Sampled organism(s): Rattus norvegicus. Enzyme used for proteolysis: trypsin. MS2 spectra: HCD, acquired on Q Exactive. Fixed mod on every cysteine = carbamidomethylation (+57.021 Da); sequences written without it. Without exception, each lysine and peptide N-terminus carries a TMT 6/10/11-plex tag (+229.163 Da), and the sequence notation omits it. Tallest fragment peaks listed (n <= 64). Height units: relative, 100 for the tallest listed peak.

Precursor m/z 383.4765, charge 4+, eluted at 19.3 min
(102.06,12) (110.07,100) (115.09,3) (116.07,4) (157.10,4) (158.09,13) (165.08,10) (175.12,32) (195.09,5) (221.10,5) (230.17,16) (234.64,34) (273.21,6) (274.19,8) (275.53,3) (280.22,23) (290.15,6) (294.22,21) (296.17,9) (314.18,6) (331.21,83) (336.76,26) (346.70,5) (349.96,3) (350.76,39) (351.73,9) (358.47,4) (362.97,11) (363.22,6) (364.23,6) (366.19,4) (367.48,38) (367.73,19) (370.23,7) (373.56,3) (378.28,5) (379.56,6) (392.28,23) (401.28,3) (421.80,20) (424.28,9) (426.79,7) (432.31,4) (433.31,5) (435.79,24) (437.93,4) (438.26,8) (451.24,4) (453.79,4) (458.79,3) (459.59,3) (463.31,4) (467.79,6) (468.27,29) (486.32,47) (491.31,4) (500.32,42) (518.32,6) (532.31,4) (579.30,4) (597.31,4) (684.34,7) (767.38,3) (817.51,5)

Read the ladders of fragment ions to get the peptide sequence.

The precursor at m/z 383.4765 with charge 4+ has a neutral mass of 1529.877 Da.

We read the y series from the C-terminus, starting from water plus a proton (19.018):
y1 175.12: +156.10 = R
y2 274.19: +99.07 = V
y3 331.21: +57.02 = G
y4 468.27: +137.06 = H
y5 597.31: +129.04 = E
y6 684.34: +87.03 = S
Between the last y ion and the whole peptide (MH+): 846.54 = an unresolved gap

Combined: [846.54]SEHGVR. These steps give only the mass of each gap.

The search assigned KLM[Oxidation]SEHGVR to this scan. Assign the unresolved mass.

846.54: [TMT6plex]-K[TMT6plex]LM[Oxidation], 846.540 by calculation
The peptide's calculated mass is 1529.875 Da.

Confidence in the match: 99%
Explained peaks: y1 at 175.12, y2 at 274.19, y3 at 331.21, y4 at 468.27, y4^2 at 234.64, y5 at 597.31, y6 at 684.34, b1^2 at 294.22, b2^2 at 350.76, b3^2 at 424.28, b4^2 at 467.79, b5^2 at 532.31, y1-NH3 at 158.09, y3-NH3 at 314.18, y4-NH3 at 451.24, y5-H2O at 579.30, y5-H2O^2 at 290.15, y7-CH4SO at 767.38, b4-H2O^2 at 458.79, parent-CH4SO^4 at 367.48, int GV at 157.10, int HG at 195.09, immonium E at 102.06, immonium H at 110.07, whole tag at 230.17, parent-CH4SO^4 13C at 367.73